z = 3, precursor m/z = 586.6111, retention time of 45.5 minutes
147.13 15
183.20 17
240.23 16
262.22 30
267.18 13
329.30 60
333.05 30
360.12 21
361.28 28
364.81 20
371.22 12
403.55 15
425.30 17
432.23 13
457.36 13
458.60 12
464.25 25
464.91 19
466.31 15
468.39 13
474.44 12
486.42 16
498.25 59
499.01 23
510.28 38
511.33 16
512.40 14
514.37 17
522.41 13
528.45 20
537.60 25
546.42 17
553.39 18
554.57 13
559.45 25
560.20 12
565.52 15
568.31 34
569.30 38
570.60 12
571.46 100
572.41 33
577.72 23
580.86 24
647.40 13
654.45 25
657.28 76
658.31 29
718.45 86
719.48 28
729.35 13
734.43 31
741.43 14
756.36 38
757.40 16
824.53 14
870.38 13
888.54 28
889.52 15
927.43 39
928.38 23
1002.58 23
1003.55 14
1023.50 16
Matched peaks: y1 +K at 147.13, y2 +D at 262.22, y3 +V at 361.28, y4 +I at 474.44, y5 +P at 571.46, y6 +M[Oxidation] at 718.45, y8 +GI at 888.54, y9 +N at 1002.58, b2 +HE at 267.18, b4 +QD at 510.28, b5 +M[Oxidation] at 657.28, b5++ at 329.30, b6 +V at 756.36, b7 +N at 870.38, b8 +G at 927.43, b8++ at 464.25, y4-NH3 at 457.36, y5-H2O at 553.39, p-H2O+++ at 580.86, b4 iso1 at 511.33, y5 iso1 at 572.41, b5 iso1 at 658.31, y6 iso1 at 719.48, b6 iso1 at 757.40, y8 iso1 at 889.52, b8 iso1 at 928.38, y9 iso1 at 1003.55
Possible sequences:
1) HEQDM[Oxidation]VNGIM[Oxidation]PIVDK | 99%
Chemical formula: C73H120N20O26S2
Mass error: -0.5 ppm
Matched intensity: 54%
Order taken from the database: H1-E2, Q3-D4

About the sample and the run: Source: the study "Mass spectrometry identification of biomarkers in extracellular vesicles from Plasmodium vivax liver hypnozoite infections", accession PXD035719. The peptides result from digestion with trypsin. How were the spectra acquired? On Orbitrap Fusion Lumos, using HCD. Fragment masses are of low resolution, good to about 0.5 m/z.